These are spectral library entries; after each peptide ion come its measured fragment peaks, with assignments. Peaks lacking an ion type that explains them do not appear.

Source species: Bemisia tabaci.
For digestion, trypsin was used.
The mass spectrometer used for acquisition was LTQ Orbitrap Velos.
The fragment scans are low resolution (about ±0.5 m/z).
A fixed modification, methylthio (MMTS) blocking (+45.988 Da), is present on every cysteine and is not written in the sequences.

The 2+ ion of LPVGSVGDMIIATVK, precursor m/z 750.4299
694.03 | 100.00 "y14²⁺"
947.41 | 76.71 "y9"
1190.50 | 58.30 "y12"
741.58 | 43.99 "p-H2O²⁺"
948.42 | 32.98 "y9 M+1"
1046.42 | 25.17 "y10"
1191.47 | 24.96 "y12 M+1"
1289.51 | 21.73 "y13"
1133.47 | 18.93 "y11"
969.33 | 17.49 "b10"
1290.55 | 14.55 "y13 M+1"
775.48 | 13.85 "y7"
890.42 | 13.24 "y8"
535.23 | 12.41 "b6-H2O"
725.39 | 11.73 "b8"
684.79 | 11.60 "y14-H2O²⁺"
1047.47 | 11.18 "y10 M+1"
531.34 | 10.75 "y5"
553.30 | 10.05 "b6"
1134.52 | 8.01 "y11 M+1"
525.19 | 8.00 "a6"
1082.43 | 8.00 "b11"
891.44 | 7.28 "y8 M+1"
1236.45 | 6.83 "b13-H2O"
970.36 | 6.18 "b10 M+1"
645.46 | 6.17 "y13²⁺"
776.43 | 5.61 "y7 M+1"
726.41 | 5.24 "b8 M+1"
1153.35 | 4.94 "b12"
Estimated probability: 99%

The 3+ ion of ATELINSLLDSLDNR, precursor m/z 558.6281
719.30 | 100.00 "y6"
528.24 | 76.95 "b5"
626.93 | 66.60 "b12-H2O²⁺"
842.43 | 55.03 "b8"
478.47 | 50.10 "b9²⁺"
832.35 | 46.63 "y7"
751.33 | 45.63 "y13²⁺"
517.28 | 45.53 "y4"
604.36 | 38.09 "y5"
573.84 | 37.60 "y10²⁺"
630.44 | 36.99 "y11²⁺"
635.98 | 30.08 "b12²⁺"
416.83 | 25.71 "y7²⁺"
814.41 | 24.38 "y7-H2O or a8"
729.27 | 22.00 "b7"
824.47 | 21.73 "b8-H2O"
421.91 | 17.69 "b8²⁺"
579.40 | 16.78 "b11²⁺"
529.11 | 16.59 "b5 M+1"
642.32 | 16.08 "b6"
701.33 | 15.81 "y6-H2O"
720.27 | 15.53 "y6 M+1"
687.07 | 12.61 "y12²⁺"
1157.52 | 12.13 "b11"
843.49 | 11.55 "b8 M+1"
825.46 | 11.19 "b8-H2O M+1"
833.45 | 10.88 "y7 M+1"
469.41 | 10.75 "b9-H2O²⁺"
Estimated probability: 99%

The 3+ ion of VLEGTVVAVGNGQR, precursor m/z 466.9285
434.96 | 100.00 "b9²⁺"
531.20 | 89.99 "y5"
769.39 | 45.17 "b8"
385.49 | 39.45 "b8²⁺"
549.09 | 27.42 "b12²⁺"
593.94 | 25.83 "y12²⁺"
514.19 | 22.75 "y5-NH3"
474.28 | 18.74 "y4"
698.34 | 18.51 "b7"
630.23 | 17.68 "y6"
599.19 | 13.42 "b6"
532.27 | 10.90 "y5 M+1"
351.46 | 10.47 "y7²⁺"
701.37 | 10.02 "y7"
770.33 | 8.52 "b8 M+1"
751.34 | 7.39 "b8-H2O"
213.21 | 6.57 "b2"
529.15 | 5.57 "y11²⁺"
600.23 | 4.83 "b6 M+1"
581.31 | 3.78 "b6-H2O"
868.40 | 3.67 "b9"
699.44 | 3.53 "b7 M+1"
Estimated probability: 99%

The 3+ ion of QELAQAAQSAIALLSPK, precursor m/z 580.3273
705.08 | 100.00 "b14²⁺"
648.35 | 48.51 "b13²⁺"
331.51 | 45.90 "y3"
748.60 | 32.32 "b15²⁺"
591.96 | 24.45 "b12²⁺"
490.87 | 23.86 "b10-H2O²⁺"
741.49 | 18.51 "y7 or y15²⁺"
557.13 | 17.69 "y5"
696.09 | 15.21 "b14-H2O²⁺"
628.33 | 11.93 "y6"
556.18 | 11.57 "b11²⁺"
639.56 | 8.48 "b13-H2O²⁺"
641.33 | 6.33 "b6"
244.26 | 6.10 "y2"
444.42 | 5.99 "y4"
712.29 | 5.91 "b7"
899.48 | 4.68 "y9"
558.33 | 4.41 "y5 M+1"
552.25 | 4.07 "b5-H2O"
812.47 | 3.64 "y8"
998.37 | 3.44 "b10"
840.47 | 2.77 "b8"
629.44 | 2.64 "y6 M+1"
999.34 | 2.49 "b10 M+1"
624.33 | 2.29 "b6-NH3"
Estimated probability: 99%